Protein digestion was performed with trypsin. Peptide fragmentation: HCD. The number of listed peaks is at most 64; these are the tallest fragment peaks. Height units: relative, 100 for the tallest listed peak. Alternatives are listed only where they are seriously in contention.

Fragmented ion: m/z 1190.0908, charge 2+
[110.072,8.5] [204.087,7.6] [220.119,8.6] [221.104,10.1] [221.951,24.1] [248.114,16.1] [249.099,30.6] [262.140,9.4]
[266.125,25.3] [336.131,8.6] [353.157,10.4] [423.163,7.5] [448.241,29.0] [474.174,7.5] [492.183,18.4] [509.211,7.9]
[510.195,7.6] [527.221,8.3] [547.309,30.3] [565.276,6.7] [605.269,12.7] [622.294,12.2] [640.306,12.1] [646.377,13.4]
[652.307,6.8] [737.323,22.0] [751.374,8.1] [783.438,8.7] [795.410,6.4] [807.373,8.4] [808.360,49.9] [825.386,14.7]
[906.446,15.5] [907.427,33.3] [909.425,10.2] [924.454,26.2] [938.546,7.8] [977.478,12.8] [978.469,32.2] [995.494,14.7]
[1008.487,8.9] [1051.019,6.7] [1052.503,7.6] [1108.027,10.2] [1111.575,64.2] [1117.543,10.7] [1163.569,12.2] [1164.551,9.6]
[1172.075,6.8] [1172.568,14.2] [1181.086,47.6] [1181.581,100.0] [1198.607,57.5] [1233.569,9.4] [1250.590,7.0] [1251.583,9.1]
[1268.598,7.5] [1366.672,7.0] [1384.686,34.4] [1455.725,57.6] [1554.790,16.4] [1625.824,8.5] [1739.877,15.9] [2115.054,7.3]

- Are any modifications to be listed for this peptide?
  Modifications to report: none.

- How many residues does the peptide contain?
  Its length is 23 residues.

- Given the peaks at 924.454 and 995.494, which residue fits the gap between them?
  Gap 71.040: alanine (A), residue mass 71.037.

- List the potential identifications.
  QHSSSINAVAWSPSGSHVVSVDK
Match probability: 0.99

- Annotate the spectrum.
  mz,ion
1181.581,b11
1111.575,y11
1455.725,y14
1198.607,y12
808.360,b8-NH3
1181.086,precursor-H2O++
1384.686,y13
907.427,b9-NH3
978.469,b10-NH3
249.099,b2-NH3
547.309,y5
448.241,y4
924.454,b9
266.125,b2
737.323,b7-NH3
1554.790,y15
248.114,b2-H2O
1739.877,y17
906.446,b9-H2O
825.386,b8
995.494,b10
646.377,y6
977.478,b10-H2O
1163.569,b11-H2O
622.294,b6-H2O
640.306,b6
1117.543,y22-NH3++
353.157,b3
1108.027,b22-H2O++
1164.551,b11-NH3
262.140,y2
1251.583,b12-NH3
783.438,y7
336.131,b3-NH3
110.072,Imm-H
1625.824,y16
807.373,b8-H2O
527.221,b5
509.211,b5-H2O
510.195,b5-NH3
1268.598,b12
423.163,b4-NH3
1366.672,y13-H2O
1250.590,b12-H2O
565.276,int(PSGSHV)
1051.019,b21-NH3++

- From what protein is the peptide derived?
  Autophagy-related protein 16-1 (ATG16L1, Q676U5), residues 575 to 597.

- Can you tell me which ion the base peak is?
  The ion observed at m/z 1181.581 is b11. It represents the first 11 residues (QHSSSINAVAW), charge 1+.

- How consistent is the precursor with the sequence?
  Calculated m/z 1190.0880 implies an error of +2.3 ppm.